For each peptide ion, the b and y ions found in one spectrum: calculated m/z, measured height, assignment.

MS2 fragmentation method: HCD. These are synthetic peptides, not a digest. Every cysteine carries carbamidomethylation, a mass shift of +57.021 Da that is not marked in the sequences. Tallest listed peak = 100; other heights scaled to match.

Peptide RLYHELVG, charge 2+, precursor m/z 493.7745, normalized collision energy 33
175.108 5 y2
285.661 26 b4++
350.182 100 b5++
406.724 34 b6++
433.256 8 b3
456.259 2 b7++
570.315 24 b4
699.357 31 b5
812.441 10 b6

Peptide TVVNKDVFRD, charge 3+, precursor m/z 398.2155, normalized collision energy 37
134.045 5 y1
201.123 17 b2
290.146 11 y2
390.206 9 y6++
437.214 35 y3
447.227 8 y7++
536.283 97 y4
651.310 100 y5
779.405 33 y6
893.448 24 y7

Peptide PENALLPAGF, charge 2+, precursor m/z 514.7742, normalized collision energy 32
166.086 78 y1
223.108 57 y2
227.103 13 b2
294.145 12 y3
341.146 27 b3
391.198 100 y4
412.183 46 b4
504.282 13 y5
525.267 53 b5
638.351 40 b6
735.404 2 b7
806.441 3 b8
863.462 3 b9

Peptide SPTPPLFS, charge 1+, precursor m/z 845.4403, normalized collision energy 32
185.092 3 b2
253.118 4 y2
286.140 2 b3
383.193 3 b4
463.255 10 y4
560.308 100 y5
593.329 4 b6
661.356 2 y6
740.398 6 b7

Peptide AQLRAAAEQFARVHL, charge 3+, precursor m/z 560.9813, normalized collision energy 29
132.102 16 y1
200.103 20 b2
262.669 2 y4++
269.161 23 y2
298.187 2 y5++
306.185 7 b6++
313.187 2 b3
341.703 7 b7++
368.229 4 y3
371.722 14 y6++
406.225 18 b8++
435.751 17 y7++
469.288 4 b4
470.254 15 b9++
500.272 8 y8++
524.330 11 y4
535.791 4 y9++
540.325 4 b5
543.788 5 b10++
595.367 53 y5
606.828 3 y11++
611.362 21 b6
657.357 52 b12++
682.399 42 b7
684.878 5 y12++
706.891 100 b13++
741.420 22 y13++
742.436 63 y6
775.421 66 b14++
805.450 3 y14++
811.442 52 b8
870.494 19 y7
939.501 18 b9
999.537 3 y8
1070.574 2 y9

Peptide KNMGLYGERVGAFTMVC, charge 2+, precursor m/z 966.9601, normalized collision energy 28
179.048 54 y1
243.145 11 b2
278.117 43 y2
374.186 7 b3
409.157 8 y3
431.207 4 b4
510.205 4 y4
544.291 18 b5
657.273 3 y5
707.354 15 b6
712.361 18 b13++
762.885 42 b14++
764.376 3 b7
828.405 78 b15++
877.939 100 b16++
893.419 7 b8
1040.502 11 y9
1049.520 12 b9
1148.588 9 b10
1169.544 7 y10
1205.609 7 b11
1226.566 33 y11
1276.647 9 b12
1389.629 40 y12
1423.715 9 b13
1502.713 6 y13
1559.734 22 y14
1655.803 12 b15
1690.775 20 y15
1754.872 5 b16
1804.818 10 y16

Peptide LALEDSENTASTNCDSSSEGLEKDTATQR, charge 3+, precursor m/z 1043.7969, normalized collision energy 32
175.119 10 y1
185.128 53 b2
298.213 18 b3
303.178 6 y2
404.225 11 y3
410.220 3 y7++
427.255 6 b4
475.262 9 y4
542.282 6 b5
559.794 5 y10++
576.310 31 y5
629.314 3 b6
667.831 5 y12++
691.337 20 y6
711.347 4 y13++
754.863 12 y14++
758.357 4 b7
812.376 7 y15++
819.432 24 y7
872.400 4 b8
892.392 11 y16++
948.474 18 y8
949.413 16 y17++
973.447 3 b9
999.937 17 y18++
1043.453 37 y19++
1044.484 100 b10
1078.972 35 y20++
1118.580 18 y10
1129.495 21 y21++
1186.517 19 y22++
1247.623 7 y11
1251.038 8 y23++
1277.540 3 b24++
1294.554 11 y24++
1352.068 13 y25++
1421.687 7 y13
1473.131 3 y27++
1508.719 12 y14
1623.746 4 y15

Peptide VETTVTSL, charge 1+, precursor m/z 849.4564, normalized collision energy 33
219.134 19 y2
229.118 100 b2
320.182 15 y3
330.166 32 b3
431.214 32 b4
530.282 12 b5
631.330 5 b6
718.362 4 b7

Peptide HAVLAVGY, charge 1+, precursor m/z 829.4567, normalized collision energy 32
182.081 2 y1
209.103 92 b2
239.103 5 y2
308.172 82 b3
338.171 3 y3
421.256 55 b4
492.293 100 b5
591.361 41 b6
648.383 9 b7

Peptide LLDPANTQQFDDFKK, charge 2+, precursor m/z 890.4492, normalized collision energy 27
147.113 3 y1
227.175 6 b2
275.208 2 y2
342.202 9 b3
422.276 5 y3
510.292 2 b5
537.303 4 y4
624.335 2 b6
635.807 3 y10++
652.330 3 y5
671.325 2 y11++
719.852 100 y12++
725.383 2 b7
777.365 30 y13++
799.398 4 y6
833.907 3 y14++
927.457 4 y7
981.500 1 b9
1055.516 4 y8
1156.563 5 y9
1270.606 6 y10
1341.643 3 y11
1358.622 1 b12
1438.696 10 y12
1553.723 4 y13

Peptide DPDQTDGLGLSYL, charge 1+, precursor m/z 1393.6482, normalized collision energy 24
456.173 5 b4
552.303 2 y5
557.220 17 b5
665.387 4 y6
672.247 19 b6
722.408 13 y7
729.269 13 b7
837.435 11 y8
842.353 100 b8
899.374 39 b9
938.483 12 y9
1012.458 99 b10
1066.542 7 y10
1099.490 53 b11
1181.568 3 y11
1262.554 33 b12
1278.621 4 y12

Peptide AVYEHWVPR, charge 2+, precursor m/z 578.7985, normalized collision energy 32
171.113 21 b2
175.119 100 y1
272.172 42 y2
334.176 15 b3
347.693 60 y5++
371.240 32 y3
412.214 13 y6++
443.216 11 b7++
493.746 49 y7++
543.280 15 y8++
557.319 81 y4
600.278 15 b5
694.378 70 y5
786.357 6 b6
823.421 47 y6
885.425 8 b7
986.484 68 y7

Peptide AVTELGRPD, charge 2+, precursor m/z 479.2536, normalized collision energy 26
134.045 3 y1
171.113 34 b2
231.098 37 y2
272.160 11 b3
279.156 1 y5++
387.199 3 y3
394.201 23 y7++
401.203 7 b4
443.735 1 y8++
444.220 53 y4
514.287 2 b5
557.304 72 y5
686.347 31 y6
727.410 8 b7
787.394 100 y7
886.463 2 y8